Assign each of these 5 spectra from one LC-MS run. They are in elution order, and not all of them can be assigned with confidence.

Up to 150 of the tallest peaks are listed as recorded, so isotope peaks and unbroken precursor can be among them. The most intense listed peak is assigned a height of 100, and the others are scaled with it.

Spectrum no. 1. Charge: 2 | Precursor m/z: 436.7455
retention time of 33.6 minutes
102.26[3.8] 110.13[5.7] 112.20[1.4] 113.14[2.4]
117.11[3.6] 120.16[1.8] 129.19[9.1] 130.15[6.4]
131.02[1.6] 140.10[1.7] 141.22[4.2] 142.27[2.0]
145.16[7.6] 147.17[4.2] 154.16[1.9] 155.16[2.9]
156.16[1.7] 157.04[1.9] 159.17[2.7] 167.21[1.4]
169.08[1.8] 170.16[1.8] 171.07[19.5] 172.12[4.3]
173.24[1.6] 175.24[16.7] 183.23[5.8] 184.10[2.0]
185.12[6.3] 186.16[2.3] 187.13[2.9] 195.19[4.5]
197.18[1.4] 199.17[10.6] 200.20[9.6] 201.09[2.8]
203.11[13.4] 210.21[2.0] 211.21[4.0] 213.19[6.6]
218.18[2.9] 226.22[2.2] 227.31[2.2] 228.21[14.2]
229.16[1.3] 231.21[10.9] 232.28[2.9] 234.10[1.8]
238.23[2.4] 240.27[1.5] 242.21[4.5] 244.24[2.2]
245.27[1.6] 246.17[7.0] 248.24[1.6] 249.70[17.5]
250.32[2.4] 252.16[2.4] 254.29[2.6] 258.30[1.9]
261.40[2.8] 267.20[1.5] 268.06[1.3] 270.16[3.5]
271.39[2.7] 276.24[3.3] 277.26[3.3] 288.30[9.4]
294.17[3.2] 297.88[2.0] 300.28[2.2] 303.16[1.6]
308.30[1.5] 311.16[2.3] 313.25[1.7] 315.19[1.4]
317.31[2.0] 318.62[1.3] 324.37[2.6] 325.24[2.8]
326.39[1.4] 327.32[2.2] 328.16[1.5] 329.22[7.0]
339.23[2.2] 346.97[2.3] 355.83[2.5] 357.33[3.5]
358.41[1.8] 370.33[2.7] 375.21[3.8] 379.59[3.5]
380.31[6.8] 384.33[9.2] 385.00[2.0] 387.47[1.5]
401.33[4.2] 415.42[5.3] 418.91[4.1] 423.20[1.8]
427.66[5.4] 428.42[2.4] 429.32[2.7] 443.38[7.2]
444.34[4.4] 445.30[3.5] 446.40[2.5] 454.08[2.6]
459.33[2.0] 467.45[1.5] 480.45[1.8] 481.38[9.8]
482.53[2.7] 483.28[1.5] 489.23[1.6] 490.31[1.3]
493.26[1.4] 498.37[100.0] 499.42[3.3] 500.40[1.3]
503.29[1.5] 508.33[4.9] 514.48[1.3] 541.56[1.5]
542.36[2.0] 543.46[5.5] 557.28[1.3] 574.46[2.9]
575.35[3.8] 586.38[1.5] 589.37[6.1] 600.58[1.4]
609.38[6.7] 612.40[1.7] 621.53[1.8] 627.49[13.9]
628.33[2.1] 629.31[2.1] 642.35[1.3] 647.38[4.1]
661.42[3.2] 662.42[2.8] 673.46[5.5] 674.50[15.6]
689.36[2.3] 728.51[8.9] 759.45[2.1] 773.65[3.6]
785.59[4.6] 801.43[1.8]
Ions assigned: 498.37 (y4+); 249.70 (y4++); 175.24 (y1+); 228.21 (b3-H2O+); 627.49 (y5+); 481.38 (y4-NH3+); 288.30 (y2+); 384.33 (y3-NH3+ or y7-H2O++); 728.51 (y6+); 145.16 (b2+); 246.17 (b3+); 785.59 (y7+); 401.33 (y3+); 375.21 (b4+); 117.11 (a2+); 499.42 (y4+ 13C); 218.18 (a3+); 482.53 (y4-NH3+ 13C); 628.33 (y5+ 13C)
Likeliest peptide: SGTEPLIR
Conf.: 99%
Chemical formula: C37H65N11O13 | Monoisotopic mass: 871.4763 Da | Precursor neutral mass: 871.476 Da

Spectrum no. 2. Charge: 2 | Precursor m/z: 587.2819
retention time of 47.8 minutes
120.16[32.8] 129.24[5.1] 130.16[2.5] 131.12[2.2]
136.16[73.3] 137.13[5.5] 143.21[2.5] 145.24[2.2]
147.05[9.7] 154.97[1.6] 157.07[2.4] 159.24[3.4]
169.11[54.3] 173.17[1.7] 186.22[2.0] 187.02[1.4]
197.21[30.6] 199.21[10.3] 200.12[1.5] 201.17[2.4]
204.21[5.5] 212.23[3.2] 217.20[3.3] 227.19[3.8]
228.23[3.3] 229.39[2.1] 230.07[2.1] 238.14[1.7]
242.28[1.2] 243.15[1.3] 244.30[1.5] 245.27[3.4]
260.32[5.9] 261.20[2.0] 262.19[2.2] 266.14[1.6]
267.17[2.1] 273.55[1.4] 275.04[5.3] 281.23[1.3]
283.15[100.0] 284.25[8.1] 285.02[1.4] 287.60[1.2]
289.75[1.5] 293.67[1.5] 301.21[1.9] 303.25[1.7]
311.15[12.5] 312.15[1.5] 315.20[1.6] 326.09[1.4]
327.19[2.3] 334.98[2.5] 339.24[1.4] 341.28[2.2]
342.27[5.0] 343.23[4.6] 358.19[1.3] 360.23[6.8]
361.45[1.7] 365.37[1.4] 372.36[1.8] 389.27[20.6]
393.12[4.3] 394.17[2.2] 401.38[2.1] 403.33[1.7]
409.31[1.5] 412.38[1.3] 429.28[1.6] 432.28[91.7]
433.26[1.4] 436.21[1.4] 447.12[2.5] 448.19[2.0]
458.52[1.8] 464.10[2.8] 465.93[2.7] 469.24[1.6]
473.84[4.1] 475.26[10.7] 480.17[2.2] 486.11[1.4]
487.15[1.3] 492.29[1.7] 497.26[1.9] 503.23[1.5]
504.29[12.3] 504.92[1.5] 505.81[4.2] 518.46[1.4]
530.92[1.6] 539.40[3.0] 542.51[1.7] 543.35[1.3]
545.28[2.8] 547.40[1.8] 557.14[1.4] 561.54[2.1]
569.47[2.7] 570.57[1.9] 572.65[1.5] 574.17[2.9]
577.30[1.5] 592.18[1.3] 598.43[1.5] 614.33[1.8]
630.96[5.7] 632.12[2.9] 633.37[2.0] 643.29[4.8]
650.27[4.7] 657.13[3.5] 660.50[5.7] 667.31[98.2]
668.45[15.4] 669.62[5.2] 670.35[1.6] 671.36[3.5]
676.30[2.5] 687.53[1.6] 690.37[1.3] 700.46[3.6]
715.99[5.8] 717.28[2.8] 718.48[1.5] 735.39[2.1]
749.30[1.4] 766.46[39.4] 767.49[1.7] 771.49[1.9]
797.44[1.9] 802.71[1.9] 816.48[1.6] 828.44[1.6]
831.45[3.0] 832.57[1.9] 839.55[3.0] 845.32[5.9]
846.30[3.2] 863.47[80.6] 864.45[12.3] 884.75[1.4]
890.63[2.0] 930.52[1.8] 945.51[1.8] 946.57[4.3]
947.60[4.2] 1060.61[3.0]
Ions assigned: 283.15 (a2+); 667.31 (y6+); 432.28 (y8++); 863.47 (y8+); 766.46 (y7+); 120.16 (F immonium); 389.27 (y4+); 668.45 (y6+ 13C); 311.15 (b2+); 504.29 (y5+); 864.45 (y8+ 13C); 147.05 (y1+); 204.21 (y2+); 650.27 (y6-NH3+); 767.49 (y7+ 13C)
Likeliest peptide: YFPVYDNAGK
Conf.: 99%
Chemical formula: C56H76N12O16 | Monoisotopic mass: 1172.5502 Da | Precursor neutral mass: 1172.549 Da

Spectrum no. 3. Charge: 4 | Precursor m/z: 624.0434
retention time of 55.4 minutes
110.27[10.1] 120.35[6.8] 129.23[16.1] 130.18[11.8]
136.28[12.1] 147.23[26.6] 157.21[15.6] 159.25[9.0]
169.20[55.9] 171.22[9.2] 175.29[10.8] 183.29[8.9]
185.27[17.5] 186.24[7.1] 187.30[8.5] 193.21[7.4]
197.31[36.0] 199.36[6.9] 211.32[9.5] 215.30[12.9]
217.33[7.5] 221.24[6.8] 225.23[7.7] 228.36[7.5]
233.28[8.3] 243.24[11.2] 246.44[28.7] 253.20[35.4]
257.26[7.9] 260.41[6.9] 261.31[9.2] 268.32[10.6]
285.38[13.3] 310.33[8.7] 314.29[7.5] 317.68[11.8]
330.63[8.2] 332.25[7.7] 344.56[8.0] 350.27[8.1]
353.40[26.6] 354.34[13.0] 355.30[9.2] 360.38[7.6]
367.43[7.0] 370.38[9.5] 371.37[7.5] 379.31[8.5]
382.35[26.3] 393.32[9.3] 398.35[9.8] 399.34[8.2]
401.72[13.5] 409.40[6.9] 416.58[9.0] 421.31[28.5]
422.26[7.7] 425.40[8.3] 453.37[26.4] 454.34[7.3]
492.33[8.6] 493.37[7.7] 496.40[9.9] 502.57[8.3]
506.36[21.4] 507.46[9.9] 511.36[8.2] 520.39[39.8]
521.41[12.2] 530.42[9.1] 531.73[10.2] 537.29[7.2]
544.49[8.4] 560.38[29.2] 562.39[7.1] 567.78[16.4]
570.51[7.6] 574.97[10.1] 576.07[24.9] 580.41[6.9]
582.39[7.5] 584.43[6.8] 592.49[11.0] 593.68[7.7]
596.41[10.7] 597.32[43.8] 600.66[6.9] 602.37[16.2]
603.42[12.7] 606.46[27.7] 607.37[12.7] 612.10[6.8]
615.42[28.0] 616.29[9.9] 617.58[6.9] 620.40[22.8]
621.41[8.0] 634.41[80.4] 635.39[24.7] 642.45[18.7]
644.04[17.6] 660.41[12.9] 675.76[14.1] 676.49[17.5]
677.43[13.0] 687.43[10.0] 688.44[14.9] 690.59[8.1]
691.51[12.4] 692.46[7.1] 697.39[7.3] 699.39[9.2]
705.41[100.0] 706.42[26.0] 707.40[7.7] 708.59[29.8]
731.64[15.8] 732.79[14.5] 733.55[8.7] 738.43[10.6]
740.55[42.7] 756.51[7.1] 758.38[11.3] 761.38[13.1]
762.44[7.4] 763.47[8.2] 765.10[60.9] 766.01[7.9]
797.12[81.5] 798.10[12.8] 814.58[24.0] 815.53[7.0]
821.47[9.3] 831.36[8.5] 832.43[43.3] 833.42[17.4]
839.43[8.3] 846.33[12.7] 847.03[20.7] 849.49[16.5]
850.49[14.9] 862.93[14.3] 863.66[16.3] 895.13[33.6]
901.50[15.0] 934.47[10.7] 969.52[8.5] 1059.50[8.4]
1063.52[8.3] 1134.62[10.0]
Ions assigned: 705.41 (b7+); 797.12 (y13++); 634.41 (b6+); 597.32 (y15+++); 832.43 (y7+); 740.55 (y12++); 520.39 (b5+); 253.20 (b2+); 895.13 (y15++); 421.31 (b4+); 353.40 (b7++); 147.23 (y1+); 706.42 (b7+ 13C); 635.39 (b6+ 13C); 620.40 (y5+); 506.36 (y4+); 833.42 (y7+ 13C); 129.23 (y1-H2O+); 901.50 (b9+); 688.44 (b7-NH3+); 521.41 (b5+ 13C); 687.43 (b7-H2O+); 211.32 (b4++); 969.52 (y8+); 350.27 (b3+); 621.41 (y5+ 13C); 422.26 (b4+ 13C); 225.23 (a2+); 332.25 (b3-H2O+); 228.36 (y2-H2O+); 409.40 (y3+)
Likeliest peptide: DHPAVNAPVIEM[+15.9949]M[+15.9949]SHPDNPYVK
Conf.: 99%
Chemical formula: C108H165N29O35S2 | Monoisotopic mass: 2492.1464 Da | Precursor neutral mass: 2492.144 Da

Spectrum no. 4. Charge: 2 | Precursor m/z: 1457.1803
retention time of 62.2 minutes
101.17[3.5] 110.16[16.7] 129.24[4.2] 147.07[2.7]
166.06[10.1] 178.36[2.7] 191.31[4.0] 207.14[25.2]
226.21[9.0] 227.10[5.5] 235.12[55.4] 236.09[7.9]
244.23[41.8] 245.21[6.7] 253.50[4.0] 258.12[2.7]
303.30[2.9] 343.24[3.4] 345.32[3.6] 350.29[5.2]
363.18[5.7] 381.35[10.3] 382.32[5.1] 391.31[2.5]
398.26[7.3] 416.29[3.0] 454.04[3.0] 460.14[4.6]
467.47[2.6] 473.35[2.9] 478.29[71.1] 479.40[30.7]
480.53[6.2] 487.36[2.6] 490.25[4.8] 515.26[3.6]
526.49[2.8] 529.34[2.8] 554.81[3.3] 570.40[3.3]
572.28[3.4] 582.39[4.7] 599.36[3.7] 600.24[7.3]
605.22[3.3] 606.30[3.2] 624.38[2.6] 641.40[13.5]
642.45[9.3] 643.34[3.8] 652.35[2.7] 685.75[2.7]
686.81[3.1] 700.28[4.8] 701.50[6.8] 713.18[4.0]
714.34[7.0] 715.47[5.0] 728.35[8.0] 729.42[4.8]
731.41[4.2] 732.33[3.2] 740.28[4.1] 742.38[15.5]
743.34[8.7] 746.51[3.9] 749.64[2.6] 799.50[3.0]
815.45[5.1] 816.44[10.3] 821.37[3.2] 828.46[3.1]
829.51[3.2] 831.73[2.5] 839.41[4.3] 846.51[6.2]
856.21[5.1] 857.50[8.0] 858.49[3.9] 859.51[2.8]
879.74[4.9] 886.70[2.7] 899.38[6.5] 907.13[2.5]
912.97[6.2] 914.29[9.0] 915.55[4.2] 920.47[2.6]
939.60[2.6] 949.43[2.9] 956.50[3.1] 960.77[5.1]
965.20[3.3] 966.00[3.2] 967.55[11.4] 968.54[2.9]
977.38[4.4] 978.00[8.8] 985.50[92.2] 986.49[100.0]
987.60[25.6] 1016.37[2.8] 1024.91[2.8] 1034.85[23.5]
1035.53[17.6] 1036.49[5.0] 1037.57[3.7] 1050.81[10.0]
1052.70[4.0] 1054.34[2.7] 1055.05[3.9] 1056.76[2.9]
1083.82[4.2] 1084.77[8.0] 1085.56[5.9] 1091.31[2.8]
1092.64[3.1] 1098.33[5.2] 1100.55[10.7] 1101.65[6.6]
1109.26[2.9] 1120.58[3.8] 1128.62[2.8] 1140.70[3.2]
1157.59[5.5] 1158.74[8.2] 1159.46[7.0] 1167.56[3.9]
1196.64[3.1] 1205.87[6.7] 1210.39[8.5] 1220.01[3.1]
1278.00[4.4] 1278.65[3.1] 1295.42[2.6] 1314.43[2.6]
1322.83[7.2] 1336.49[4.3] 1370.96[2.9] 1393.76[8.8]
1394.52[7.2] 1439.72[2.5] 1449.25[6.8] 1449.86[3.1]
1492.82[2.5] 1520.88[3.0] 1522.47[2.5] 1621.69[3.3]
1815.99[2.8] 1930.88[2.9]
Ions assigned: 985.50 (y9+); 478.29 (y4+); 244.23 (y2+); 479.40 (y4+ 13C); 110.16 (H immonium); 641.40 (y5+); 967.55 (y9-H2O+); 816.44 (y15-H2O++); 381.35 (y3+); 226.21 (y2-H2O+); 728.35 (y6+); 1084.77 (b19-H2O++); 714.34 (b6-H2O+); 815.45 (y7+); 729.42 (y6+ 13C); 129.24 (y1-H2O+); 473.35 (b4+); 147.07 (y1+); 624.38 (y5-NH3+)
Likeliest peptide: LTEEQMDNFRQEVHGNGLSSYPHPK
Conf.: 70%
Other candidates: LTQEQMDNFRQEVHGNGLSSYPHPK picked at isotope +1 (15%)
Precursor neutral mass: 2912.346 Da

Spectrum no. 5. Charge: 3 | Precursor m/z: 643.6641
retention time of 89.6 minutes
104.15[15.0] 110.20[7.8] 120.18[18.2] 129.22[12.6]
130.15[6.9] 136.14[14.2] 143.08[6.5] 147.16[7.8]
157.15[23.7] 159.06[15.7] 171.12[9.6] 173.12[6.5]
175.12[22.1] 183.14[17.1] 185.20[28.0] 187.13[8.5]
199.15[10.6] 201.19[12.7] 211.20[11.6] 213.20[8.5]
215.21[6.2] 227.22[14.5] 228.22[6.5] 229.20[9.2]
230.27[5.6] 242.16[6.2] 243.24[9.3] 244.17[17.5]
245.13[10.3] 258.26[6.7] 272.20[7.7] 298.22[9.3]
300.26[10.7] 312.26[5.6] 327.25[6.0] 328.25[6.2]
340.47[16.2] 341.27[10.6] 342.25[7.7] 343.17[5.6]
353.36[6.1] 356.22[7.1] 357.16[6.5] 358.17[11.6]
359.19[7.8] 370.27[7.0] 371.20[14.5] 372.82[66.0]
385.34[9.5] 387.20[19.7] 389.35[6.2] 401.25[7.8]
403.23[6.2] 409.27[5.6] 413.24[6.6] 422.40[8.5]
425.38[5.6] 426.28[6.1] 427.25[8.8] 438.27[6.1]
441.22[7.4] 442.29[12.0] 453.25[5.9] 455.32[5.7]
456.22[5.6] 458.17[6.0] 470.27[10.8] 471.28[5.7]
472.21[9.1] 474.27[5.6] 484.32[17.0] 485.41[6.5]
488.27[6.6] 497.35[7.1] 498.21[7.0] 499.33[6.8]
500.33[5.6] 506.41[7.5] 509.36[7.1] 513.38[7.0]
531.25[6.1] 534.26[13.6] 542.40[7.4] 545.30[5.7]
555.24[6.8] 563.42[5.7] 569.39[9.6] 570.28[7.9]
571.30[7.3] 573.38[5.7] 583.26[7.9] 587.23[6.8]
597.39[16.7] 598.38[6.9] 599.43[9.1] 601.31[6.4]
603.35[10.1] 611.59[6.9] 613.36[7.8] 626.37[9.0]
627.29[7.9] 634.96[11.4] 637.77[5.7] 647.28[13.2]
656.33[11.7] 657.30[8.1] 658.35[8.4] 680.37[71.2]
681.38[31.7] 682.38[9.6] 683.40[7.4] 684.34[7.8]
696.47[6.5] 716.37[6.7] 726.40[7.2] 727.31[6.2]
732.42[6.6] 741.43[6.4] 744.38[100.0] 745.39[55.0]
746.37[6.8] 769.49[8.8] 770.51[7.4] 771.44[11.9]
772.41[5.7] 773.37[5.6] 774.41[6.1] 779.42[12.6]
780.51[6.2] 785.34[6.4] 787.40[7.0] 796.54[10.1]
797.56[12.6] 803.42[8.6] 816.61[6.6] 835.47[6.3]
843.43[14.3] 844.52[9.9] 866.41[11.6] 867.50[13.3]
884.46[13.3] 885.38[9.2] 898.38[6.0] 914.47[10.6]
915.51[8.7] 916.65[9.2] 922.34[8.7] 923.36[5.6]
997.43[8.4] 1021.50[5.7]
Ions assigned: 744.38 (y6+); 372.82 (y6++); 745.39 (y6+ 13C); 185.20 (b2+); 157.15 (a2+ or y1-H2O+); 175.12 (y1+); 387.20 (y3+); 484.32 (b5+); 597.39 (b6+); 104.15 (M immonium); 843.43 (y7+); 534.26 (y4+); 884.46 (b9+); 647.28 (y5+); 779.42 (b8-H2O+); 914.47 (y8+); 844.52 (y7+ 13C); 569.39 (a6+); 298.22 (b3+); 885.38 (b9+ 13C); 769.49 (a8+); 427.25 (b4+); 422.40 (y7++); 598.38 (b6+ 13C); 485.41 (b5+ 13C); 780.51 (b8-H2O+ 13C); 409.27 (b4-H2O+)
Likeliest peptide: ALIEGIEASMAVPLM[+15.9949]PDR
Conf.: 99%
Chemical formula: C83H141N21O27S2 | Monoisotopic mass: 1927.9747 Da | Precursor neutral mass: 1927.970 Da

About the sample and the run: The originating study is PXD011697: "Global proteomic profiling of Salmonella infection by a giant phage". Experimental condition: organism: Salmonella enterica serovar Typhimurium; material: cells; medium: M9CA medium with glucose. Proteins were digested with trypsin. The instrument in this experiment was Orbitrap Fusion Lumos. Fragments were measured at unit resolution, so match them within 0.5 m/z.